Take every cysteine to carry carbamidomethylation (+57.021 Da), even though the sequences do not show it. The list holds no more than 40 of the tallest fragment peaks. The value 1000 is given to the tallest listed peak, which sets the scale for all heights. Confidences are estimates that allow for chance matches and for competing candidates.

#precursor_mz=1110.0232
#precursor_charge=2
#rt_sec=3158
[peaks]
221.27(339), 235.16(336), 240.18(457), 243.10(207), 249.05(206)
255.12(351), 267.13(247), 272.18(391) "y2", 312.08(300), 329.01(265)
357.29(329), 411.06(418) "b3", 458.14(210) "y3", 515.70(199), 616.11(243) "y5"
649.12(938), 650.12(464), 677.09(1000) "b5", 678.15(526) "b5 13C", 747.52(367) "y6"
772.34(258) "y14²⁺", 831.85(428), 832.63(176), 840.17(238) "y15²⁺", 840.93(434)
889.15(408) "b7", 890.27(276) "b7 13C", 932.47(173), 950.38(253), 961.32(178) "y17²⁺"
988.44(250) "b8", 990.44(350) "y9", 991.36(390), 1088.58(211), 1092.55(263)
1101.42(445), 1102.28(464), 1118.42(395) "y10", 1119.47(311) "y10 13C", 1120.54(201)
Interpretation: (-17.03)-QWIEHPDVIQGGEMTGWPR
Probability correct: 99%
Mods: cyclisation to pyroglutamate on the N-terminus
Calculated mass: 2218.0266 Da
Mass error: +2.4 ppm
Cleavages seen: 12 of 18
Protein match: Putative adenine deaminase YerA (yerA, O34909)
Residues: 167-185
Order not fixed by the main ion series: Q1-W2, P6-D7, G11-E13, T15-G16, P18-R19

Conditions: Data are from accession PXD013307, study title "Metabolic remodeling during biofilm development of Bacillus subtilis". Species: Bacillus subtilis subsp. subtilis NCIB 3610 = ATCC 6051 = DSM 10. Experimental condition: strain: NCIB 3610; material: pellicle biofilm cells; time: 28 h. Protease used: trypsin. MS/MS fragmentation: HCD. Fragment m/z values are accurate only to about 0.5.